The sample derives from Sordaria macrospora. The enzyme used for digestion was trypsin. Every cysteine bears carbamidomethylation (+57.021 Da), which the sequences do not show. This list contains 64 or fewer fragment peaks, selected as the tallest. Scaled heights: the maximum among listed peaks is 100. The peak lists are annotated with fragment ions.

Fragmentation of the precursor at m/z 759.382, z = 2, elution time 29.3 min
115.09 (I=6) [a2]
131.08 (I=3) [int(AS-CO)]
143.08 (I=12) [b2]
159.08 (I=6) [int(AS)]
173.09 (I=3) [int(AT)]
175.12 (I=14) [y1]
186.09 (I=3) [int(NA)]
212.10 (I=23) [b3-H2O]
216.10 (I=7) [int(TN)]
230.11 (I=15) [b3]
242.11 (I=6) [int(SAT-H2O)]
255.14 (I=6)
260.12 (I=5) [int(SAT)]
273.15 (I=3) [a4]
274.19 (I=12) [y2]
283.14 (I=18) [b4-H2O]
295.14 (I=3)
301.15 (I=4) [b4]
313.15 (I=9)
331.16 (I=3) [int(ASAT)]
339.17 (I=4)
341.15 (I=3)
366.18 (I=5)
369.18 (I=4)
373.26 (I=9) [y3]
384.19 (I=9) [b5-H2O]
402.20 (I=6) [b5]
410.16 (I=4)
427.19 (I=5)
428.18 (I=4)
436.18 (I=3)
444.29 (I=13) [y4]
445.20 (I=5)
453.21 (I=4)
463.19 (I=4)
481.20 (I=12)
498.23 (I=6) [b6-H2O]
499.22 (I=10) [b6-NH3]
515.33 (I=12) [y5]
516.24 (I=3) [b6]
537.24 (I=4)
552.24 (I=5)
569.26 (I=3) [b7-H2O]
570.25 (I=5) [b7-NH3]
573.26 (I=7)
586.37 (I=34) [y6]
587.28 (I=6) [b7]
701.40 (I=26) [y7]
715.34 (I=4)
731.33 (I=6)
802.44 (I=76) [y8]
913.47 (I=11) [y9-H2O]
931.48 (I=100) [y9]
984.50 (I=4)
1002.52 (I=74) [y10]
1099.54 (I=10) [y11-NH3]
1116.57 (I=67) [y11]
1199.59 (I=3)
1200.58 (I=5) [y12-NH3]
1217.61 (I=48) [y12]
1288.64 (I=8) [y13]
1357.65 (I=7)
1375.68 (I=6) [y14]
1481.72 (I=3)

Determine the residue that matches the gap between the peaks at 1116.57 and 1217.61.
The step is 101.04; threonine (T) has residue mass 101.05 and matches it.

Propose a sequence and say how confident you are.
AASATNAETDAAAVVR
Probability correct: 99%

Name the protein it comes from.
Pru domain-containing protein (SMACR_05728, A0A8S8ZEJ6), residues 211 to 226.

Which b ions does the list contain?
b2, b3, b4, b5, b6 and b7.

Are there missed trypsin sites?
No missed cleavages.

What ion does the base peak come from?
For m/z 931.48, the assignment is y9: the last 9 residues (ETDAAAVVR), charge 1+.